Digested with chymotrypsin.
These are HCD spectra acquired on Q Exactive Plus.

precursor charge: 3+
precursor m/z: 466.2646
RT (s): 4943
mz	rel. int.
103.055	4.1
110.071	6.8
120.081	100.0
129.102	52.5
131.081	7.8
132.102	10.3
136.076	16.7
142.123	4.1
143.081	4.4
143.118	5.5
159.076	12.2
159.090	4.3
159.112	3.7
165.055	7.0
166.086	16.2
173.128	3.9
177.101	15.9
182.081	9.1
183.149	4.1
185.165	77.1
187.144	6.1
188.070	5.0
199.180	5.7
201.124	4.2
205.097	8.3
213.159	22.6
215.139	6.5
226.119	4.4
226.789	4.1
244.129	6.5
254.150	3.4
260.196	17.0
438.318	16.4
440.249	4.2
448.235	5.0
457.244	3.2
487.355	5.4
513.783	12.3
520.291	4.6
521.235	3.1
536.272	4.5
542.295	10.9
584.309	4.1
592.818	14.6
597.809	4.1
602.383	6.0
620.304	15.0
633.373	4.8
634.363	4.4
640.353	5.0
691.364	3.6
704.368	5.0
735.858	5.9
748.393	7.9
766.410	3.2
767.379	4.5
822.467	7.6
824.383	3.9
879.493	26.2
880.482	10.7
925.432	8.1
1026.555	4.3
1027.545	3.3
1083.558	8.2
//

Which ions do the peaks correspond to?
- y1 +L, 132.102
- y2 +K, 260.196
- y4 +KV, 487.355
- y5 +D, 602.383
- y7 +GY, 822.467
- y8 +G, 879.493
- y8++, 440.249
- y9 +F, 1026.555
- y9++, 513.783
- y10++ +G, 542.295
- y11++ +T, 592.818
- b2 +VL, 213.159
- y11-NH3++, 584.309
- y12-H2O++, 640.353
- a2, 185.165
- internal TG-CO, 131.081
- internal TG, 159.076
- internal GF-CO, 177.101
- internal LT-CO, 187.144
- internal GF, 205.097
- internal LT, 215.139
- internal DK, 244.129
- imm F, 120.081
- imm Y, 136.076

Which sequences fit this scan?
VLTGFGGYDKVKL, very high

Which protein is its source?
Synaptic vesicle membrane protein VAT-1 homolog (VAT1, Q99536), residues 52 to 64.

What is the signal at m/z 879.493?
The peak at m/z 879.493 is y8: the last 8 residues (GGYDKVKL), charge 1+.

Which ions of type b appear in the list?
b2.